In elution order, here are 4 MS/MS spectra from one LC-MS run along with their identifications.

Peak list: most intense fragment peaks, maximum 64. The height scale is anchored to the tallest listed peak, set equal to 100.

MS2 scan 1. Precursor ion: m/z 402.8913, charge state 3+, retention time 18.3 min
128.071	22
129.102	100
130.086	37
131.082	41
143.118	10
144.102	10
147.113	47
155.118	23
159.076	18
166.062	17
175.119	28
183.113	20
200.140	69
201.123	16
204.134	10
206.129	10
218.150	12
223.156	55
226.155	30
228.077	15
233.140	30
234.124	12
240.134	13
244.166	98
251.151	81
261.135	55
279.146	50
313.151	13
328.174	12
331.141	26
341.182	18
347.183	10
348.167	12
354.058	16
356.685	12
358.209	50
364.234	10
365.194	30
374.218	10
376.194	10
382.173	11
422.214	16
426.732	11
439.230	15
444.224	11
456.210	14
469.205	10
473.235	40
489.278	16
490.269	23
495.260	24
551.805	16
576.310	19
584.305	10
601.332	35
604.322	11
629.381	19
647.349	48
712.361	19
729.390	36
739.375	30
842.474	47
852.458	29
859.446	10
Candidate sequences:
* NLHIQKDNPK | 99%
Chemical formula: C52H87N17O16
Interpreted peaks:
128.071	22	?
129.102	100	y1-H2O
130.086	37	y1-NH3
131.082	41	?
143.118	10	?
144.102	10	?
147.113	47	y1
155.118	23	?
159.076	18	?
166.062	17	?
175.119	28	?
183.113	20	?
200.140	69	a2
201.123	16	?
204.134	10	?
206.129	10	?
218.150	12	?
223.156	55	?
226.155	30	y2-H2O
228.077	15	?
233.140	30	?
234.124	12	?
240.134	13	?
244.166	98	y2
251.151	81	?
261.135	55	?
279.146	50	?
313.151	13	?
328.174	12	?
331.141	26	?
341.182	18	y3-NH3
347.183	10	b3-H2O
348.167	12	b3-NH3
354.058	16	?
356.685	12	y6-NH3++
358.209	50	y3
364.234	10	internal-LHI
365.194	30	b3
374.218	10	?
376.194	10	?
382.173	11	?
422.214	16	?
426.732	11	?
439.230	15	?
444.224	11	?
456.210	14	y4-NH3
469.205	10	?
473.235	40	y4
489.278	16	?
490.269	23	y8++
495.260	24	?
551.805	16	?
576.310	19	?
584.305	10	y5-NH3
601.332	35	y5
604.322	11	?
629.381	19	?
647.349	48	?
712.361	19	y6-NH3
729.390	36	y6
739.375	30	?
842.474	47	y7
852.458	29	?
859.446	10	?

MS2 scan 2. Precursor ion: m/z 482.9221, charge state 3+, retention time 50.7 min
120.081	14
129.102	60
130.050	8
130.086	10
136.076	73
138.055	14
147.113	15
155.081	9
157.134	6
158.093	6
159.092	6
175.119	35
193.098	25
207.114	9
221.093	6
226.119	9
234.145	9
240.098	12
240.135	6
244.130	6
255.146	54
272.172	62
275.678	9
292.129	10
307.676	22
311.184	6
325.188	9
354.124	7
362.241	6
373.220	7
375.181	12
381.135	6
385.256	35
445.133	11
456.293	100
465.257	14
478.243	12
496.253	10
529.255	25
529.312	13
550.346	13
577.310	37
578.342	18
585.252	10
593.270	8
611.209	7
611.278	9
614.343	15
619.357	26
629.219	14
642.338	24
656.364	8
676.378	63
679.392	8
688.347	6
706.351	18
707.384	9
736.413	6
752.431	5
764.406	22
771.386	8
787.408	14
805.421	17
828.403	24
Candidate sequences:
* AM[+15.9949]RPGLEGYALPR | 99%
Chemical formula: C63H103N19O18S
Interpreted peaks:
120.081	14	?
129.102	60	?
130.050	8	?
130.086	10	?
136.076	73	Imm-Y
138.055	14	?
147.113	15	?
155.081	9	b2-CH4SO
157.134	6	?
158.093	6	y1-NH3
159.092	6	?
175.119	35	y1
193.098	25	internal-GY-CO
207.114	9	?
221.093	6	internal-GY
226.119	9	?
234.145	9	?
240.098	12	?
240.135	6	?
244.130	6	?
255.146	54	y2-NH3
272.172	62	y2
275.678	9	?
292.129	10	internal-GYA
307.676	22	?
311.184	6	b3-CH4SO
325.188	9	?
354.124	7	?
362.241	6	?
373.220	7	?
375.181	12	b3
381.135	6	?
385.256	35	y3
445.133	11	?
456.293	100	y4
465.257	14	b5-CH4SO
478.243	12	?
496.253	10	?
529.255	25	b5
529.312	13	?
550.346	13	?
577.310	37	?
578.342	18	b6-CH4SO
585.252	10	?
593.270	8	?
611.209	7	?
611.278	9	?
614.343	15	a6
619.357	26	y5
629.219	14	?
642.338	24	b6
656.364	8	?
676.378	63	y6
679.392	8	?
688.347	6	?
706.351	18	?
707.384	9	b7-CH4SO
736.413	6	?
752.431	5	?
764.406	22	b8-CH4SO
771.386	8	b7
787.408	14	y7-H2O
805.421	17	y7
828.403	24	b8

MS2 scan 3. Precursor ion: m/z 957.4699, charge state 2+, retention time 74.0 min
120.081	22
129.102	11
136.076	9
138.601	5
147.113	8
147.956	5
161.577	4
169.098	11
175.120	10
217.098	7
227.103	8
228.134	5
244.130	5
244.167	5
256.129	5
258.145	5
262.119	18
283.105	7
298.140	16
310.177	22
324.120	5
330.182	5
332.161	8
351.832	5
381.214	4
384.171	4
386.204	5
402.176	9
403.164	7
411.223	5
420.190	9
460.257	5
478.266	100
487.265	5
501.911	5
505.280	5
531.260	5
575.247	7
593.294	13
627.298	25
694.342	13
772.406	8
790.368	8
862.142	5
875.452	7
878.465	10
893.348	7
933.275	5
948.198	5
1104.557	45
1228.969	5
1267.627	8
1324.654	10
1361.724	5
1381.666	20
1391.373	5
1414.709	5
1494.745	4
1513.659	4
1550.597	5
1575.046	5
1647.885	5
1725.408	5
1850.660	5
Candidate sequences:
* FNTGLGGYPEAITDPAYK | 99%
Chemical formula: C88H128N20O28
Interpreted peaks:
120.081	22	Imm-F
129.102	11	y1-H2O
136.076	9	Imm-Y
138.601	5	?
147.113	8	y1
147.956	5	?
161.577	4	?
169.098	11	internal-PA
175.120	10	?
217.098	7	?
227.103	8	internal-PE
228.134	5	internal-GLG
244.130	5	?
244.167	5	?
256.129	5	?
258.145	5	?
262.119	18	b2
283.105	7	?
298.140	16	internal-PEA
310.177	22	y2
324.120	5	?
330.182	5	?
332.161	8	internal-PAY
351.832	5	?
381.214	4	y3
384.171	4	?
386.204	5	internal-NTGL
402.176	9	b4-H2O
403.164	7	b4-NH3
411.223	5	internal-PEAI
420.190	9	b4
460.257	5	y4-H2O
478.266	100	y4
487.265	5	?
501.911	5	?
505.280	5	?
531.260	5	?
575.247	7	?
593.294	13	y5
627.298	25	internal-PEAITD
694.342	13	y6
772.406	8	?
790.368	8	?
862.142	5	?
875.452	7	?
878.465	10	y8
893.348	7	?
933.275	5	?
948.198	5	?
1104.557	45	y10
1228.969	5	?
1267.627	8	y11
1324.654	10	y12
1361.724	5	?
1381.666	20	y13
1391.373	5	?
1414.709	5	?
1494.745	4	y14
1513.659	4	?
1550.597	5	?
1575.046	5	?
1647.885	5	?
1725.408	5	?
1850.660	5	?

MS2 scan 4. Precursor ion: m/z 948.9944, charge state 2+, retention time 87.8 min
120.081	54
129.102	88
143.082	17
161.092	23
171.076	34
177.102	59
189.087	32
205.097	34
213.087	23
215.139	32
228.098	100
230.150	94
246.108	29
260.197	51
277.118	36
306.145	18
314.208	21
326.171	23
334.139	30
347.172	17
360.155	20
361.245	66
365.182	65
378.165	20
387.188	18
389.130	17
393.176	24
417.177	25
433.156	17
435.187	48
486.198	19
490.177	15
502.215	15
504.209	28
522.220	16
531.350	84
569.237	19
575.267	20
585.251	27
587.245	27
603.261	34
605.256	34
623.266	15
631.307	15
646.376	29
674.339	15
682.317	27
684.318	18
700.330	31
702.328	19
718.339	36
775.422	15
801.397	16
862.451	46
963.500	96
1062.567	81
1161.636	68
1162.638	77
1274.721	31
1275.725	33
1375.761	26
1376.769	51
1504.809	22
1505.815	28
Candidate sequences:
* STGFETLVVTSEDGITKI | 99%
Chemical formula: C83H137N19O31
Interpreted peaks:
120.081	54	Imm-F
129.102	88	?
143.082	17	?
161.092	23	a2
171.076	34	b2-H2O
177.102	59	internal-GF-CO
189.087	32	b2
205.097	34	internal-GF
213.087	23	?
215.139	32	internal-TL
228.098	100	b3-H2O
230.150	94	internal-TK
246.108	29	b3
260.197	51	y2
277.118	36	internal-FE
306.145	18	internal-TGF
314.208	21	internal-TLV
326.171	23	?
334.139	30	internal-GFE
347.172	17	?
360.155	20	internal-FET-H2O
361.245	66	y3
365.182	65	a4
378.165	20	internal-FET
387.188	18	internal-DGIT
389.130	17	internal-SEDG
393.176	24	b4
417.177	25	?
433.156	17	internal-TSED
435.187	48	internal-TGFE
486.198	19	?
490.177	15	?
502.215	15	?
504.209	28	b5-H2O
522.220	16	b5
531.350	84	y5
569.237	19	?
575.267	20	?
585.251	27	?
587.245	27	?
603.261	34	?
605.256	34	b6-H2O
623.266	15	b6
631.307	15	?
646.376	29	y6
674.339	15	?
682.317	27	?
684.318	18	?
700.330	31	?
702.328	19	?
718.339	36	b7-H2O
775.422	15	y7
801.397	16	?
862.451	46	y8
963.500	96	y9
1062.567	81	y10
1161.636	68	y11
1162.638	77	y11 M+1
1274.721	31	y12
1275.725	33	y12 M+1
1375.761	26	y13
1376.769	51	?
1504.809	22	y14
1505.815	28	y14 M+1

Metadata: The sample material stems from Homo sapiens. Conditions of this sample: clinical group: histologically normal; time: fetal; material: liver; extract: basic reversed-phase peptide fractionation; method: basic reversed-phase fractionation, LTQ Orbitrap Elite; fraction: 10. Method used for fragmentation: HCD.